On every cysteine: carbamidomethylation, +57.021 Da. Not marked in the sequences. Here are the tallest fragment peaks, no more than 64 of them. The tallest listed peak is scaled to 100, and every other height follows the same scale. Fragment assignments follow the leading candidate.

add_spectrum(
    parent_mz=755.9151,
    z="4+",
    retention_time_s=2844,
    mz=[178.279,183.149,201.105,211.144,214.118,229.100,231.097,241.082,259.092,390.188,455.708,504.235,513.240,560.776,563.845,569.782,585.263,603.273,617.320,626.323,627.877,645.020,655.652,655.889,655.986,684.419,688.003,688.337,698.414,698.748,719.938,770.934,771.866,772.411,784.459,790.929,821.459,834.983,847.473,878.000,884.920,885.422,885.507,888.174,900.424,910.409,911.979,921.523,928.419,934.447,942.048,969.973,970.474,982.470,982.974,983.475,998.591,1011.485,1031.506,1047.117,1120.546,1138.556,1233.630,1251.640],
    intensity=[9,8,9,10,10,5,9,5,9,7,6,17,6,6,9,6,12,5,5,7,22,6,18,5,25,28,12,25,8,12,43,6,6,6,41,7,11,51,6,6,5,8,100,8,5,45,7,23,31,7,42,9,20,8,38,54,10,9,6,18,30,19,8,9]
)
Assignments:
563.845  y9 2+
627.877  y10 2+ +Q
684.419  y11 2+ +L
719.938  y12 2+ +A
784.459  y13 2+ +E
834.983  y14 2+ +T
885.507  y15 2+ +T
942.048  y16 2+ +I
998.591  y17 2+ +L
1047.117  y18 2+ +P
698.414  y18 3+
921.523  y24 3+
259.092  b2 +EE
603.273  b5 +TSR
928.419  b8 +PPM
513.240  b9 2+ +P
1138.556  b10 +L
569.782  b10 2+
1251.640  b11 +I
626.323  b11 2+
241.082  b2-H2O
585.263  b5-H2O
390.188  b7-H2O 2+
910.409  b8-H2O
455.708  b8-H2O 2+
504.235  b9-H2O 2+
1120.546  b10-H2O
560.776  b10-H2O 2+
1233.630  b11-H2O
617.320  b11-H2O 2+
231.097  a2
900.424  a8
183.149  int(PL-CO)
201.105  int(PM-CO)
211.144  int(PL)
229.100  int(PM)
698.748  y18 3+ M+1
First choice: EETSRPPMPLITTEALQMVQLRPVRK (confidence 90%)
Formula: C131H226N38O39S2
Theoretical neutral mass: 3019.6311 Da
Species: Homo sapiens

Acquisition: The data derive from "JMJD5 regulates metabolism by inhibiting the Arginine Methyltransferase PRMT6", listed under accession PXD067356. Species in the dataset: Homo sapiens and Mus musculus. Conditions of this sample: genotype: JMJD5 catalytically dead mutant. The enzyme used for digestion was trypsin. Run on Orbitrap Fusion Lumos, fragmented with HCD.